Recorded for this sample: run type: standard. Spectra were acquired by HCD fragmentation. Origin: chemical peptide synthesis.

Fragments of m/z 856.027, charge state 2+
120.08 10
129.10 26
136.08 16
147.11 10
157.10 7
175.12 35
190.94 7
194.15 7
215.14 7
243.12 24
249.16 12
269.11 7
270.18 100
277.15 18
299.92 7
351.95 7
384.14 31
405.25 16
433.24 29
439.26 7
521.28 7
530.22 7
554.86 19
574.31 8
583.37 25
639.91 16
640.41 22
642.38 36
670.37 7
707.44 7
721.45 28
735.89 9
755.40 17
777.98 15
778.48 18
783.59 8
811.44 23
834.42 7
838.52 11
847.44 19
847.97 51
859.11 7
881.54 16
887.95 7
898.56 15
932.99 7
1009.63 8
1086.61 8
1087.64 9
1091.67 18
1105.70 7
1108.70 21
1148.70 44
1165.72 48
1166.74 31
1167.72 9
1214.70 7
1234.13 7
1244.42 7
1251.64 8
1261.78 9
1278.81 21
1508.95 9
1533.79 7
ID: GVLYIGPLPLMIRLR (99%)
Modifications: none
Formula: C81H139N21O17S
Monoisotopic mass: 1710.0379 Da
Bonds covered: 7 of 14
Observed mass: 1710.039 Da
Order not fixed by the main ion series: G1-V2, P7-L8, P9-L14
Fragment annotation:
  270.18 b3
  1165.72 y10
  1148.70 y10-NH3
  175.12 y1
  433.24 b4
  721.45 y12^2
  129.10 a2
  583.37 y10^2
  1278.81 y11
  1108.70 y9
  554.86 y9^2
  1091.67 y9-NH3
  277.15 internal-LY
  778.48 y13^2 13C
  881.54 y7-NH3
  639.91 y11^2
  136.08 imm Y
  405.25 a4
  898.56 y7
  777.98 y13^2
  249.16 internal-LY-CO
  1261.78 y11-NH3
  157.10 b2